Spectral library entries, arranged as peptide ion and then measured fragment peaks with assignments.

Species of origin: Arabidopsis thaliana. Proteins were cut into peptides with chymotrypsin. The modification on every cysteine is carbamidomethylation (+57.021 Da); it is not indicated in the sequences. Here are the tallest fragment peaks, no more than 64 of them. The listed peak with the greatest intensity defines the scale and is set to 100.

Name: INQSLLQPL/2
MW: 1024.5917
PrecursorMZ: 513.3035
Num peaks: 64
209.054 8
216.097 8
229.155 42 y2
243.112 9
296.195 7 int(SLL-H2O)
312.131 30
313.126 8
314.208 14 int(SLL)
329.180 24 int(QSL)
330.138 8
338.163 8
339.207 73 y3-H2O
356.182 8
356.195 12 b3
391.510 8
398.208 15
408.187 22
409.185 14
409.274 6
415.231 8 a4
424.257 7
425.201 6
425.217 32 b4-H2O
425.239 11
426.203 15 b4-NH3
427.290 7
442.236 7
442.265 27 int(QSLL)
443.225 67 b4
471.213 11
493.624 8
494.268 9
500.792 9
510.301 37
521.271 30
522.241 6
523.257 7
528.315 39 a5
536.247 15
538.278 7
538.298 47 b5-H2O
539.263 9
539.284 21 b5-NH3
550.249 6
553.270 8
555.348 9
556.310 100 b5
570.323 6
612.369 7
625.344 8
632.289 7
642.397 7
650.333 9
652.366 20 b6-NH3
666.349 47
669.395 43 b6
670.381 10
684.344 6
684.362 8
685.355 8
711.447 11
779.429 15
780.399 9
797.455 15 b7
Conf.: 98%